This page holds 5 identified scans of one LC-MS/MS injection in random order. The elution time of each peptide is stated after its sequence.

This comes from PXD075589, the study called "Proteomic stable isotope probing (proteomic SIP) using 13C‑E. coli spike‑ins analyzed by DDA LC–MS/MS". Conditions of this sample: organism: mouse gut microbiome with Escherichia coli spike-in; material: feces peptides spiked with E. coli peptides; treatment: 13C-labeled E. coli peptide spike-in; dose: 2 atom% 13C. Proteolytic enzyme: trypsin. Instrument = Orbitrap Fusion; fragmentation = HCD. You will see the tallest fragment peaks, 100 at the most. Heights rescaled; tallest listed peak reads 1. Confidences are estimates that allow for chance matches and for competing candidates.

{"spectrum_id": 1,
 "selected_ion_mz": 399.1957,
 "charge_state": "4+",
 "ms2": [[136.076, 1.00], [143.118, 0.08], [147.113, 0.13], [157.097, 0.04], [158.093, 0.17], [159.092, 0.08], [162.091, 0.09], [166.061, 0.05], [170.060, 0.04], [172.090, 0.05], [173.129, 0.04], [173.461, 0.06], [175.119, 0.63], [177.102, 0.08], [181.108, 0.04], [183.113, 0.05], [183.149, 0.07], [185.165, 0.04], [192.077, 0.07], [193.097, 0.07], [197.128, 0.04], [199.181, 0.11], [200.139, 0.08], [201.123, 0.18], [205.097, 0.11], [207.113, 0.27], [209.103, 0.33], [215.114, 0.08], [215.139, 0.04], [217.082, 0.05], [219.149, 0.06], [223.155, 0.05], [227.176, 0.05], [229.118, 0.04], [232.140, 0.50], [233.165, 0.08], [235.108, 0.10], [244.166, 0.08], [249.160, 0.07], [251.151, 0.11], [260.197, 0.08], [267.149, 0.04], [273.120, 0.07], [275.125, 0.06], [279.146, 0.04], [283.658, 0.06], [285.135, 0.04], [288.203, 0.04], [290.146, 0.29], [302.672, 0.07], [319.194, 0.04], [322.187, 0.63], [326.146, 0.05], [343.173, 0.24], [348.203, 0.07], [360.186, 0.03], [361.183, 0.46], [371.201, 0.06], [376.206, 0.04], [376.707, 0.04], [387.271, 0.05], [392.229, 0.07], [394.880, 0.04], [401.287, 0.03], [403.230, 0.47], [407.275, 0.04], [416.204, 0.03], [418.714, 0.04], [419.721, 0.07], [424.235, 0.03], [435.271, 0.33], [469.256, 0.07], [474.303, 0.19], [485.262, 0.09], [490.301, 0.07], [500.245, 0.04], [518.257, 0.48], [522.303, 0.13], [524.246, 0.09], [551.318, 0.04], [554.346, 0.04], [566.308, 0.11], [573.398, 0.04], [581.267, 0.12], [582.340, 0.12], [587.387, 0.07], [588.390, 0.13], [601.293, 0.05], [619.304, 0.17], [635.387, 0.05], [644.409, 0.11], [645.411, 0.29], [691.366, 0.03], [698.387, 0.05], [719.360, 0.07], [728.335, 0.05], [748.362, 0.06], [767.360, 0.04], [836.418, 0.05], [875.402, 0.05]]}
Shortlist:
#1 FSPLHHFFGYEGR (confident, 99%)
Peak annotations: 175.119: y1, 232.140: y2, 361.183: y3, 524.246: y4, 581.267: y5, 728.335: y6, 875.402: y7, 235.108: b2, 719.360: b6, 360.186: b6^2+, 158.093: y1-17, 215.114: y2-17, 343.173: y3-18, 172.090: y3-18^2+, 207.113: a2, 691.366: a6, 348.203: int. PLH, 485.262: int. PLHH, 136.076: Y immonium
tR = 41.3 min

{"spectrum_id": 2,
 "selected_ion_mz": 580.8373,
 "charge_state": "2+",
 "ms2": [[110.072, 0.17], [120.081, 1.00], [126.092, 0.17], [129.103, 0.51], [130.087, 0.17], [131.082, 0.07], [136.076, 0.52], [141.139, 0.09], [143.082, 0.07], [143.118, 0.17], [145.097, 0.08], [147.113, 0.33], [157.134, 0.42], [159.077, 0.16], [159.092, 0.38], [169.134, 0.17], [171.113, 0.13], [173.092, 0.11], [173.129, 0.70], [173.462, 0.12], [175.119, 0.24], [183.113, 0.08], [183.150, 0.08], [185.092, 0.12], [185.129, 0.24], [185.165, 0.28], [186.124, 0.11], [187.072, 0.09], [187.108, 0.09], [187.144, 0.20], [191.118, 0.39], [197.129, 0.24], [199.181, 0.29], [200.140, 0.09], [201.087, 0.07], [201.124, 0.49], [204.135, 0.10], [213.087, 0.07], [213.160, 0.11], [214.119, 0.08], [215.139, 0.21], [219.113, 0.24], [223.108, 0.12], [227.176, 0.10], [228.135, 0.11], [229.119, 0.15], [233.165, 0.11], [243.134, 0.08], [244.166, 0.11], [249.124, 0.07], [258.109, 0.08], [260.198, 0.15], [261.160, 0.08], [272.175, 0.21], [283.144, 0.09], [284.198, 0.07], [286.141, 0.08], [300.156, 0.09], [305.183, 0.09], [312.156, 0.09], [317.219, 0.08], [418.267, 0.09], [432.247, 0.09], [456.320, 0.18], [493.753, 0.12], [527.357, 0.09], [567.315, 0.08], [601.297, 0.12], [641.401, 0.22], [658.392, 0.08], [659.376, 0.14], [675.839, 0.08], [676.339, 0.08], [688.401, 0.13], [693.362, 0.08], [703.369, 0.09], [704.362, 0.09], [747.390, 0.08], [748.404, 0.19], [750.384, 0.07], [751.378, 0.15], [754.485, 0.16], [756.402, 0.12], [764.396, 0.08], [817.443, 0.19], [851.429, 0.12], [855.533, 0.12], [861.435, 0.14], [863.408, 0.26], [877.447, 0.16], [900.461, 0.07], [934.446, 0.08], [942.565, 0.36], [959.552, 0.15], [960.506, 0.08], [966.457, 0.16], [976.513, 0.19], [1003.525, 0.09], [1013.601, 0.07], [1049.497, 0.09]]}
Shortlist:
#1 FASTLNAPVIK (confident, 99%)
Peak annotations: 147.113: y1, 260.198: y2, 456.320: y4, 527.357: y5, 641.401: y6, 754.485: y7, 855.533: y8, 942.565: y9, 1013.601: y10, 219.113: b2, 129.103: y1-18, 130.087: y1-17, 191.118: a2, 120.081: F immonium
tR = 36.3 min

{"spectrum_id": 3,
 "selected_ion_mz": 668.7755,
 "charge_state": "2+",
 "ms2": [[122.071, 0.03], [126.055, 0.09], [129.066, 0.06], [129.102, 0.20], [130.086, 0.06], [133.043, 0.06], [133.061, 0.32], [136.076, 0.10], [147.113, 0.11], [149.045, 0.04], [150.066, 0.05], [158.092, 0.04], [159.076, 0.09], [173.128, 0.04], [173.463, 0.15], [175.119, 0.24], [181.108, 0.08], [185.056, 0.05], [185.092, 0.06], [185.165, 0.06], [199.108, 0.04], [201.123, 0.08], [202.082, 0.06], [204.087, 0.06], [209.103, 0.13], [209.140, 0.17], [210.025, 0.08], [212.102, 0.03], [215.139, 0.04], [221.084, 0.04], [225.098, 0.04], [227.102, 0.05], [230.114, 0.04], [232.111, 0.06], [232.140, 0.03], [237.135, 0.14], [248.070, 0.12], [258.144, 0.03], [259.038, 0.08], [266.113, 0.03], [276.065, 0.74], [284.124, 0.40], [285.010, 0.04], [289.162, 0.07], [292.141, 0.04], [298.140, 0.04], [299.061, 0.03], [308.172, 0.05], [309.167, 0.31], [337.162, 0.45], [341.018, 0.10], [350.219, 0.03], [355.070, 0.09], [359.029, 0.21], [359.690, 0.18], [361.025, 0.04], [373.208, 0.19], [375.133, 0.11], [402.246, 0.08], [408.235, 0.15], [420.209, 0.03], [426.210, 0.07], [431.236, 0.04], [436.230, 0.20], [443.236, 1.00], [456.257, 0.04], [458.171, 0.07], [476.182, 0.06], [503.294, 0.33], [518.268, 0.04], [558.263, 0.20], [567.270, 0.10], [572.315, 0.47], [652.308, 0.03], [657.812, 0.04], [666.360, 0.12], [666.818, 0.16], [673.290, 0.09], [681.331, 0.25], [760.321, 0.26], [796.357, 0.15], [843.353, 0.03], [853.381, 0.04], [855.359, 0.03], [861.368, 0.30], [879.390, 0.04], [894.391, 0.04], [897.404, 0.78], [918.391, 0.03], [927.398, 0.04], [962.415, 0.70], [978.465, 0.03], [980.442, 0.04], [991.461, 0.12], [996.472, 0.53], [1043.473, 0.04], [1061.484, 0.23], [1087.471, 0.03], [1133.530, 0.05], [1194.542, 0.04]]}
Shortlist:
#1 DC[+57.0215]VTTSDDPNGR (confident, 99%)
Peak annotations: 175.119: y1, 232.140: y2, 443.236: y4, 558.263: y5, 673.290: y6, 760.321: y7, 861.368: y8, 962.415: y9, 1061.484: y10, 276.065: b2, 375.133: b3, 476.182: b4, 158.092: y1-17, 426.210: y4-17, 843.353: y8-18, 1043.473: y10-18, 458.171: b4-18, 248.070: a2, 133.043: C(cam) immonium
tR = 10.7 min

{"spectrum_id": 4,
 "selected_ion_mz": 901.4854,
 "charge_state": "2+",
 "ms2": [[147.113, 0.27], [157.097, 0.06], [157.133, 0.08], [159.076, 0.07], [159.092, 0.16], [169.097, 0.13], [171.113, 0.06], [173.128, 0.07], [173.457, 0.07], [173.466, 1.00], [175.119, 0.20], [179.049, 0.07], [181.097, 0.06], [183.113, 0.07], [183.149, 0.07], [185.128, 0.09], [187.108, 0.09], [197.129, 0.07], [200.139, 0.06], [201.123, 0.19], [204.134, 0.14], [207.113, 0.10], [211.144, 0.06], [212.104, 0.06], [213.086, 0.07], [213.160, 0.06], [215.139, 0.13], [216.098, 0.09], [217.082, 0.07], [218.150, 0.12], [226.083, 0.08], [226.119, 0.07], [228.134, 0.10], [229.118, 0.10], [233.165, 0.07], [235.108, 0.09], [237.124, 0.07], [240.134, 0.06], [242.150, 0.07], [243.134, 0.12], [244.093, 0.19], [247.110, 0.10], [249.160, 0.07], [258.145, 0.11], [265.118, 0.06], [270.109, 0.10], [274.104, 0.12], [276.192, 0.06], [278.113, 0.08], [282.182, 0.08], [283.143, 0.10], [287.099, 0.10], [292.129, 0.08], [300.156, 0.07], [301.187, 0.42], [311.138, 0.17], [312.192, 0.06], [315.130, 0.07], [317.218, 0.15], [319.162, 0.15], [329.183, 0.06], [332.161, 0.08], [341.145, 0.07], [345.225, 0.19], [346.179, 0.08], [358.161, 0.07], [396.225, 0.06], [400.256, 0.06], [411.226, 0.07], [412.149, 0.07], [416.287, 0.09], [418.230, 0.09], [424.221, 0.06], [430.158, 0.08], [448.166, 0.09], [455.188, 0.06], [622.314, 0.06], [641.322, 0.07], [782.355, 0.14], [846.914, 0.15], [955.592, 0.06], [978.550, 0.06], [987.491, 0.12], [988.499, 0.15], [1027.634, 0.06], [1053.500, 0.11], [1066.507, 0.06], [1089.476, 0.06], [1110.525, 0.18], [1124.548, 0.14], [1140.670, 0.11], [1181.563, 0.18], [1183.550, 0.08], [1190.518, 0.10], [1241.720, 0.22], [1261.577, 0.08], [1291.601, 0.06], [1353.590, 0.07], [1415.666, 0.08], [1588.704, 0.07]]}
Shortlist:
#1 SSSADITNAQNALLVVAK (confident, 99%)
Peak annotations: 147.113: y1, 218.150: y2, 317.218: y3, 416.287: y4, 955.592: y9, 1140.670: y11, 1241.720: y12, 448.166: b5, 1089.476: b11, 200.139: y2-18, 201.123: y2-17, 244.093: b3-18, 315.130: b4-18, 430.158: b5-18
tR = 55.5 min

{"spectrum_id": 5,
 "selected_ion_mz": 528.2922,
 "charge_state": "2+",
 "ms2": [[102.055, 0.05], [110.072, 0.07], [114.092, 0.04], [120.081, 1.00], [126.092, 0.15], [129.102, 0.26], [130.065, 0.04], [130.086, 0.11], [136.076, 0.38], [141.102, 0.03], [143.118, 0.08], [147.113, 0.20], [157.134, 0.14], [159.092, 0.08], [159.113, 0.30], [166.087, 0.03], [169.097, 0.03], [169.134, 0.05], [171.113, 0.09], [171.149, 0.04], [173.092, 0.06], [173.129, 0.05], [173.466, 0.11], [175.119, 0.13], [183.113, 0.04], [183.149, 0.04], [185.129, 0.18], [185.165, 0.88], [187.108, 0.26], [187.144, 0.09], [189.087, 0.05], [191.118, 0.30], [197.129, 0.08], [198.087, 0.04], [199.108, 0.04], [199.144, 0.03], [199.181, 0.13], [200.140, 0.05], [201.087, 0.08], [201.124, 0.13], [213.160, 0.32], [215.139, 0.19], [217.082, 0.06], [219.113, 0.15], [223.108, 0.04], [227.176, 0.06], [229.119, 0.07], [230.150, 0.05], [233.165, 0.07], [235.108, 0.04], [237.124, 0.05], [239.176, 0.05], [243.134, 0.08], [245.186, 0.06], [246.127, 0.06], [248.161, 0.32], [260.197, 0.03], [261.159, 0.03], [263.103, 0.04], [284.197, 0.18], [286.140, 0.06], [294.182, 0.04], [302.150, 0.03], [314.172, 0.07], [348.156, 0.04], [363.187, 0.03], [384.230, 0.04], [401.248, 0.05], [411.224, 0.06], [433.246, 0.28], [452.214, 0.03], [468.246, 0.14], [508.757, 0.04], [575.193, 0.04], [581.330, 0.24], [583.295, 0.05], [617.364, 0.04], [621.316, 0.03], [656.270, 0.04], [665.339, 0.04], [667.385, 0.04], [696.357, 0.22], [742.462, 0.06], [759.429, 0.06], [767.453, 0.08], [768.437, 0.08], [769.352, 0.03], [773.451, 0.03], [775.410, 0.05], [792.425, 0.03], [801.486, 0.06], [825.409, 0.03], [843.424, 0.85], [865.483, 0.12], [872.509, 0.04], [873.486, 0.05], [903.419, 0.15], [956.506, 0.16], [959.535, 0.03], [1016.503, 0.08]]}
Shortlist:
#1 VLFDLGYTK (confident, 99%)
Peak annotations: 147.113: y1, 248.161: y2, 411.224: y3, 468.246: y4, 581.330: y5, 696.357: y6, 843.424: y7, 956.506: y8, 213.160: b2, 129.102: y1-18, 130.086: y1-17, 230.150: y2-18, 825.409: y7-18, 185.165: a2, 143.118: int. LG-28, 171.113: int. LG, 201.124: int. DL-28, 229.119: int. DL, 233.165: int. LF-28, 235.108: int. FD-28, 261.159: int. LF, 263.103: int. FD, 286.140: int. DLG, 120.081: F immonium, 136.076: Y immonium
tR = 51.0 min